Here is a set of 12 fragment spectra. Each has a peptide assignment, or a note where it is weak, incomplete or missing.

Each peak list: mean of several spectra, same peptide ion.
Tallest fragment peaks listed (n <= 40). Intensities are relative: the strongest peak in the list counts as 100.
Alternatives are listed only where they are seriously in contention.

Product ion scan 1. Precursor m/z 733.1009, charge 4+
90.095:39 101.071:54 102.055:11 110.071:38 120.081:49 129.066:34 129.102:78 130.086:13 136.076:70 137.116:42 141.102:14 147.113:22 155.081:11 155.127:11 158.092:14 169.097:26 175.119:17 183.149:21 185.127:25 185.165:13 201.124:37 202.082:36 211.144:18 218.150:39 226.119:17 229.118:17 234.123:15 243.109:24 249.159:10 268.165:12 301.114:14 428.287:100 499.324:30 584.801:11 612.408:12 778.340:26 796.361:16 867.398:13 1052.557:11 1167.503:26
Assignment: GANFDKYAGQDIVSNASCTTNC(+57.02)LAPLAK, 0.90
Chemical formula: C124H197N35O43S2; Calculated mass: 2928.3746 Da; Explained intensity: 73%; Bond coverage: 10 of 27; Protein: Glyceraldehyde-3-phosphate dehydrogenase A (gapA, P0A9B2); Taxon: Escherichia coli
Matched peaks: 147.113 -> y1; 218.150 -> y2; 428.287 -> y4; 499.324 -> y5; 612.408 -> y6; 129.066 -> b2; 243.109 -> b3; 796.361 -> b7; 867.398 -> b8; 1167.503 -> b11; 129.102 -> y1-H2O; 130.086 -> y1-NH3; 201.124 -> y2-NH3; 101.071 -> a2; 141.102 -> AP-CO internal; 169.097 -> AP internal; 183.149 -> PL-CO internal; 185.127 -> LA internal; 202.082 -> SN internal; 211.144 -> PL internal; 229.118 -> DI internal; 301.114 -> GQD internal; 120.081 -> F immonium; 136.076 -> Y immonium

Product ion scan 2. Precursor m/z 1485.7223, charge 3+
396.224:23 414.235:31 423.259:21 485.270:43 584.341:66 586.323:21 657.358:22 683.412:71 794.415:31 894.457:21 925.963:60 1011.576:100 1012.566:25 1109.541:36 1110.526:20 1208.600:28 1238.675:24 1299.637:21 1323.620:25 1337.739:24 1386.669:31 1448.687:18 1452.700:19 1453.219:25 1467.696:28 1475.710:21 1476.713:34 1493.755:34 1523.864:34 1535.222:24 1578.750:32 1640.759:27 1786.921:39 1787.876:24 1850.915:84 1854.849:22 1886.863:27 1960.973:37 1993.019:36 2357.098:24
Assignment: GDKLAVVSTAN(+0.98)QDSPLMGEAISGASGFPIM(+15.99)GLDVWEHAYYLK, 0.90
Chemical formula: C199H304N48O64S2; Calculated mass: 4454.1450 Da; Explained intensity: 61%; Bond coverage: 15 of 41; Protein: Superoxide dismutase [Mn] (sodA, P00448); Taxon: Escherichia coli
Matched peaks: 423.259 -> y3; 586.323 -> y4; 657.358 -> y5; 794.415 -> y6; 1109.541 -> y8; 1208.600 -> y9; 1323.620 -> y10; 1493.755 -> y12; 1640.759 -> y13; 1850.915 -> y15; 925.963 -> y15++; 2357.098 -> y21; 1886.863 -> y35++; 414.235 -> b4; 485.270 -> b5; 584.341 -> b6; 683.412 -> b7; 1475.710 -> y12-H2O; 1476.713 -> y12-NH3; 1786.921 -> y15-CH4SO; 396.224 -> b4-H2O; 1467.696 -> b15-NH3; 1110.526 -> y8 isotope

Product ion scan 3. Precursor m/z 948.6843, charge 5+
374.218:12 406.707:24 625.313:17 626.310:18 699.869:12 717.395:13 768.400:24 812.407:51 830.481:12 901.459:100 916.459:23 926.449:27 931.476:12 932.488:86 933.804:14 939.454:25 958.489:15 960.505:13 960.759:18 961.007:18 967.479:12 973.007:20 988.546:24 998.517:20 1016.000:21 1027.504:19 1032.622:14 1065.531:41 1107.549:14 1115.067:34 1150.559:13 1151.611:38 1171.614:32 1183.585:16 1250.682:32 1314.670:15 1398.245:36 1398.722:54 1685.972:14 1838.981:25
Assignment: FLSGRGPGEPPPTLFDYLPADGLLVVDESHVTIPQIGGMYRGDR, 0.60
Matched peaks: 625.313 -> y11++; 958.489 -> y17++; 1016.000 -> y18++; 1065.531 -> y19++; 1115.067 -> y20++; 1171.614 -> y21++; 1398.245 -> y26++; 932.488 -> y26+++; 901.459 -> b9; 998.517 -> b10; 916.459 -> b17++; 973.007 -> b18++; 768.400 -> b15-H2O++; 374.218 -> YLP internal

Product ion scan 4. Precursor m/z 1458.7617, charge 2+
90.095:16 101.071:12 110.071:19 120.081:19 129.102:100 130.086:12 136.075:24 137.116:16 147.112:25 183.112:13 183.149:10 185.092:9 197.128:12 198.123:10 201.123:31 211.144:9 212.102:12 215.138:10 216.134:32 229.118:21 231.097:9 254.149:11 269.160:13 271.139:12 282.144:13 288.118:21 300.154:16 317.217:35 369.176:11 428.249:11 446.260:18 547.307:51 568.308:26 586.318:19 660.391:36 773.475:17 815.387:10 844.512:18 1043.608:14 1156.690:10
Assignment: EVASKANDAAGDGTTTATVLAQAIITEGLK, 0.90
Chemical formula: C123H210N34O47; Calculated mass: 2915.5088 Da; Explained intensity: 78%; Bond coverage: 13 of 29; Protein: Chaperonin GroEL (groEL, P0A6F5); Taxon: Escherichia coli
Matched peaks: 147.112 -> y1; 317.217 -> y3; 446.260 -> y4; 547.307 -> y5; 660.391 -> y6; 773.475 -> y7; 844.512 -> y8; 1043.608 -> y10; 1156.690 -> y11; 229.118 -> b2; 300.154 -> b3; 586.318 -> b6; 815.387 -> b8; 129.102 -> y1-H2O; 130.086 -> y1-NH3; 428.249 -> y4-H2O; 282.144 -> b3-H2O; 369.176 -> b4-H2O; 568.308 -> b6-H2O; 201.123 -> a2; 197.128 -> IT-H2O internal; 198.123 -> SK-H2O internal; 215.138 -> IT internal; 216.134 -> SK internal; 231.097 -> TE internal; 271.139 -> AQA internal; 288.118 -> TEG internal; 101.071 -> Q immonium

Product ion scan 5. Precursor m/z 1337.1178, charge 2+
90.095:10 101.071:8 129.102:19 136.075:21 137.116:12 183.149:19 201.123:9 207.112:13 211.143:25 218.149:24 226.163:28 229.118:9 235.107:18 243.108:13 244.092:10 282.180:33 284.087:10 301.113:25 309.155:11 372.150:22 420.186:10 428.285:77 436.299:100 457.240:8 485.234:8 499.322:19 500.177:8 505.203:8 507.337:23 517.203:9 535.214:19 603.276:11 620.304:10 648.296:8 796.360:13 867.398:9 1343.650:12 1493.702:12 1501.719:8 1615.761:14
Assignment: GANFDKYAGQDIVSNASCTTNCLAPL, 0.60
Matched peaks: 243.108 -> b3; 505.203 -> b5; 796.360 -> b7; 867.398 -> b8; 211.143 -> y2-H2O; 282.180 -> y3-H2O; 101.071 -> a2; 136.075 -> Y immonium

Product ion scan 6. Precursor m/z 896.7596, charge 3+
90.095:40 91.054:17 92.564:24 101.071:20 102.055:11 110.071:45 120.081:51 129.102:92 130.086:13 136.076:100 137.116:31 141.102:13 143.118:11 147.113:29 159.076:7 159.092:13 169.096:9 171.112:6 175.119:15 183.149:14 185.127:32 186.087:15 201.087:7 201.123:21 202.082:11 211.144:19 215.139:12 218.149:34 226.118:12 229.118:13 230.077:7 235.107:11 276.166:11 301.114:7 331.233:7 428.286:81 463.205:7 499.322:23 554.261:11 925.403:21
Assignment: FDKYAGQDIVSN(+0.98)ASCTTNC(+57.02)LAPLAK, 0.55 / FDKYAGQDIVSNASCTTN(+0.98)C(+57.02)LAPLAK, 0.35
Protein: Glyceraldehyde-3-phosphate dehydrogenase A (gapA, P0A9B2); Taxon: Escherichia coli
Matched peaks (top candidate): 147.113 -> y1; 218.149 -> y2; 331.233 -> y3; 428.286 -> y4; 499.322 -> y5; 554.261 -> b4; 925.403 -> b8; 463.205 -> b8++; 129.102 -> y1-H2O; 130.086 -> y1-NH3; 201.123 -> y2-NH3; 235.107 -> a2; 141.102 -> AP-CO internal; 159.076 -> AS internal; 169.096 -> AP internal; 183.149 -> PL-CO internal; 185.127 -> LA internal; 186.087 -> GQ internal; 211.144 -> PL internal; 229.118 -> DI internal; 301.114 -> GQD internal; 101.071 -> Q immonium; 120.081 -> F immonium; 136.076 -> Y immonium

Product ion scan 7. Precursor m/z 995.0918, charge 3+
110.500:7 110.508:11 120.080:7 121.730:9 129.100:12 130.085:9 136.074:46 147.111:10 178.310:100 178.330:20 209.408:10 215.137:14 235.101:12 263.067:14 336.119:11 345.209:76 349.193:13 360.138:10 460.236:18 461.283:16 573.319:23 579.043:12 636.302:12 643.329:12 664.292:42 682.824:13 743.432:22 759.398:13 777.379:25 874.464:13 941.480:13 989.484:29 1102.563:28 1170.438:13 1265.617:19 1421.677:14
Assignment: GGDGNYGYNAATEEYGN(+0.98)M(+15.99)IDMGILDPTK, 0.65 / GGDGNYGYN(+0.98)AATEEYGNM(+15.99)IDMGILDPTK, 0.15 / GGDGN(+0.98)YGYNAATEEYGNM(+15.99)IDMGILDPTK, 0.10
Protein: Chaperonin GroEL (groEL, P0A6F5); Taxon: Escherichia coli
Matched peaks (top candidate): 147.111 -> y1; 345.209 -> y3; 460.236 -> y4; 573.319 -> y5; 743.432 -> y7; 874.464 -> y8; 989.484 -> y9; 1102.563 -> y10; 682.824 -> y12++; 1421.677 -> y13; 129.100 -> y1-H2O; 130.085 -> y1-NH3; 263.067 -> N(+0.98)M(+15.99) internal; 336.119 -> YGN(+0.98) internal; 360.138 -> TEE internal; 136.074 -> Y immonium

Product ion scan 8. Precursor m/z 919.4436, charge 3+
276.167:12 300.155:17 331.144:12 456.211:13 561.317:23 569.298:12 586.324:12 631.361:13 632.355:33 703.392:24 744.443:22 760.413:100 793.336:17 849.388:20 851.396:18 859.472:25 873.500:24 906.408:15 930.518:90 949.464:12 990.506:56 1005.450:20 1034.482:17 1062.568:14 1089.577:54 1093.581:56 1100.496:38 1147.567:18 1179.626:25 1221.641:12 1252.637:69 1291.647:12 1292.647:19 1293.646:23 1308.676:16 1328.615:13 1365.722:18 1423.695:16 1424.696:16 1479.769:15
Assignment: FTSEEQALQLAN(+0.98)DSQYGLGAAVWTR, 0.99
Chemical formula: C121H182N32O42; Calculated mass: 2755.3089 Da; Explained intensity: 52%; Bond coverage: 14 of 24; Protein: NADP/NAD-dependent aldehyde dehydrogenase PuuC (puuC, P23883); Taxon: Escherichia coli
Matched peaks: 276.167 -> y2; 561.317 -> y4; 632.355 -> y5; 703.392 -> y6; 760.413 -> y7; 873.500 -> y8; 930.518 -> y9; 1093.581 -> y10; 1221.641 -> y11; 1308.676 -> y12; 1423.695 -> y13; 793.336 -> b7; 1034.482 -> b9; 1147.567 -> b10; 1291.647 -> y12-NH3; 300.155 -> LAN(+0.98) internal; 1292.647 -> y12-NH3 isotope; 1293.646 -> y12-NH3 2nd isotope; 1424.696 -> y13 isotope

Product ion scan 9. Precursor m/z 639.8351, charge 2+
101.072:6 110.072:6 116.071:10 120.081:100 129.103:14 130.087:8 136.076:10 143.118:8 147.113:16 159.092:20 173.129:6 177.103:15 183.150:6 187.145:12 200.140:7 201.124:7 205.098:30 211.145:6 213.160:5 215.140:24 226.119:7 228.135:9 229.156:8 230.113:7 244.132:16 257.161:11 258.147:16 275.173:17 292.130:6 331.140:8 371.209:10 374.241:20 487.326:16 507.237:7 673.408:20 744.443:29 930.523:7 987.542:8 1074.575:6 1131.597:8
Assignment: FGSGWAWLVQK, 0.99
Chemical formula: C63H87N15O14; Calculated mass: 1277.6557 Da; Explained intensity: 75%; Bond coverage: 10 of 10
Matched peaks: 147.113 -> y1; 275.173 -> y2; 374.241 -> y3; 487.326 -> y4; 673.408 -> y5; 744.443 -> y6; 930.523 -> y7; 987.542 -> y8; 1074.575 -> y9; 1131.597 -> y10; 205.098 -> b2; 292.130 -> b3; 129.103 -> y1-H2O; 130.087 -> y1-NH3; 257.161 -> y2-H2O; 258.147 -> y2-NH3; 331.140 -> b4-H2O; 177.103 -> a2; 200.140 -> VQ-CO internal; 213.160 -> LV internal; 228.135 -> VQ internal; 371.209 -> AWL internal; 101.072 -> Q immonium; 120.081 -> F immonium; 159.092 -> W immonium

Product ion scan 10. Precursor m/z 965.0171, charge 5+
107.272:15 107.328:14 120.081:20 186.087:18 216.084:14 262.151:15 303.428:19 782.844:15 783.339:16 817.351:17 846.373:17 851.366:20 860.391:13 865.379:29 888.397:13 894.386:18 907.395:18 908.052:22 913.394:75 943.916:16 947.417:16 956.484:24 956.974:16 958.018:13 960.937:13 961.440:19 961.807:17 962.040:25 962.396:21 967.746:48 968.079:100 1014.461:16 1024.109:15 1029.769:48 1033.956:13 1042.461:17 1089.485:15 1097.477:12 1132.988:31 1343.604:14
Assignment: ETSGFGQHGLGSGQSTGFGQYGSGSGQSSGFGQHGSGSGQSSGFGQHESR, 0.90
Chemical formula: C198H286N66O77; Calculated mass: 4820.0493 Da; Explained intensity: 67%; Bond coverage: 16 of 49
Matched peaks: 262.151 -> y2; 860.391 -> y7; 782.844 -> y16++; 851.366 -> y17++; 943.916 -> y19++; 1089.485 -> y22++; 1132.988 -> y23++; 817.351 -> y25+++; 846.373 -> y26+++; 865.379 -> y27+++; 894.386 -> y28+++; 913.394 -> y29+++; 967.746 -> y30+++; 1097.477 -> y34+++; 1014.461 -> b10; 1343.604 -> b14; 960.937 -> b20++; 1042.461 -> b21++; 888.397 -> b19-NH3++; 1033.956 -> b21-NH3++; 961.440 -> p-H2O^5; 186.087 -> GQ internal; 120.081 -> F immonium; 783.339 -> y16++ isotope; 968.079 -> y30+++ isotope

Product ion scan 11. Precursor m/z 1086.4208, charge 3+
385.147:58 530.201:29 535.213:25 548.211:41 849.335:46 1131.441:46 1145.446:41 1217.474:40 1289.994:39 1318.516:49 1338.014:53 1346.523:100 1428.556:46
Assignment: GGSGGSYGGGSGSGGGSGGGYGGGSGGGHSGGSGGGHSGGSGGN, 0.60
Matched peaks: 535.213 -> y7; 1131.441 -> y15; 849.335 -> y23++; 1145.446 -> y31++; 1217.474 -> y33++; 1346.523 -> y37++; 1338.014 -> y37-NH3++; 385.147 -> b6-H2O; 548.211 -> b7-H2O

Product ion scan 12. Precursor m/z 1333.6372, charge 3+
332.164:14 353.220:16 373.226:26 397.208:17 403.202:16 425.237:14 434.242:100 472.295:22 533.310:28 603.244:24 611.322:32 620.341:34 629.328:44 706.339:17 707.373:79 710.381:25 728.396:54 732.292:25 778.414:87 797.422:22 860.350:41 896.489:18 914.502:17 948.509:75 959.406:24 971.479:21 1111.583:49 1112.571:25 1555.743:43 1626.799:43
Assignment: EVFGPVVSVTPFDNEEQVVNWANDSQYGLASSVWTK, 0.90
Chemical formula: C181H264N44O59; Calculated mass: 3997.9010 Da; Explained intensity: 80%; Bond coverage: 12 of 35
Matched peaks: 434.242 -> y3; 533.310 -> y4; 620.341 -> y5; 707.373 -> y6; 778.414 -> y7; 948.509 -> y9; 1111.583 -> y10; 1555.743 -> y14; 1626.799 -> y15; 629.328 -> b6; 728.396 -> b7; 914.502 -> b9; 611.322 -> b6-H2O; 710.381 -> b7-H2O; 797.422 -> b8-H2O; 896.489 -> b9-H2O; 353.220 -> GPVV internal; 603.244 -> PFDNE internal; 732.292 -> PFDNEE internal; 1112.571 -> y10 isotope

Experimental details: The sample comes from Escherichia coli. The fragments were produced by HCD.